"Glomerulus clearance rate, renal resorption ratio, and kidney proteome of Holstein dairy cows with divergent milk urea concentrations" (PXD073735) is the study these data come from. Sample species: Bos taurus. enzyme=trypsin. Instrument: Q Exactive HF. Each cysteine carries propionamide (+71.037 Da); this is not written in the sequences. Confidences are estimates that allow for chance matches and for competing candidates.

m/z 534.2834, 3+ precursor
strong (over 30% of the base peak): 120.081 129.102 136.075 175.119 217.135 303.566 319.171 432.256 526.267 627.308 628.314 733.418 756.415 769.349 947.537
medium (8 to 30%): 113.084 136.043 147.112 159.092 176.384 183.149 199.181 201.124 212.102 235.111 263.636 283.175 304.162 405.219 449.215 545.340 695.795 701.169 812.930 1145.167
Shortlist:
  PMSPLQDVSTIIGSR - firm, 99%
PTMs: none
Molecular formula: C68H117N19O23S
Monoisotopic mass: 1599.8290 Da
Mass error: -0.4 ppm
Share of listed intensity explained: 28%
Bond coverage: 7 of 14
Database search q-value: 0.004
Protein's organism: Bos taurus
Precursor neutral mass: 1599.828 Da
Order taken from the database: P1-L5, Q6-D7, S9-T10, G13-S14
Peak identities: {"y1 +R": 175.119, "y3 +GS": 319.171, "y4 +I": 432.256, "y5 +I": 545.340, "y7 +ST": 733.418, "b5": 526.267, "b7 +QD": 769.349}